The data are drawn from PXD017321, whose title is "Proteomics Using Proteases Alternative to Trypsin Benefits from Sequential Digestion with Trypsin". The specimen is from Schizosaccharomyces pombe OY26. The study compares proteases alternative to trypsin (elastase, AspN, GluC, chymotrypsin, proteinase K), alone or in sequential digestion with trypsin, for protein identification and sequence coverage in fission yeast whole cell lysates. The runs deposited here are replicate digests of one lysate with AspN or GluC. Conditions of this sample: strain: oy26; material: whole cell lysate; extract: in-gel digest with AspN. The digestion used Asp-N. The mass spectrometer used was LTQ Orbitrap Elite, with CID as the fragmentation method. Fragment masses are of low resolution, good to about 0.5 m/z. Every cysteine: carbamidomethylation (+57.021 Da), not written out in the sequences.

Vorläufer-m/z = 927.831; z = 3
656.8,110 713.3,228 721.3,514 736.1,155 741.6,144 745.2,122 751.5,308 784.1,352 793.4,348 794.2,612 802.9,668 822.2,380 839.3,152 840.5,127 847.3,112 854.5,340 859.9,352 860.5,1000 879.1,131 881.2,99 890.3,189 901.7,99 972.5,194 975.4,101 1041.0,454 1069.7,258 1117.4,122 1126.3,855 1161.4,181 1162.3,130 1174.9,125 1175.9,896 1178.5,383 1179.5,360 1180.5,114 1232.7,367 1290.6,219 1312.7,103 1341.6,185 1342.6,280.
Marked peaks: y19²⁺ (1126.3), b14²⁺ (802.9), b13²⁺ (721.3), b18²⁺ (1041.0), y10 (1178.5), y10 M+1 (1179.5), b23³⁺ (859.9), b21³⁺ (784.1), y19³⁺ (751.5), b19³⁺ (713.3), b17²⁺ (972.5), y11 (1341.6), y7 (839.3), b12²⁺ (656.8), b12 (1312.7)
Sequence: DEAQSKRGILTLKYPIEHGIVNNW (prob. 0.90)
Elemental formula: C125H197N35O37
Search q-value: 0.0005
Source protein: Actin (act1, P10989)
Location: 56-79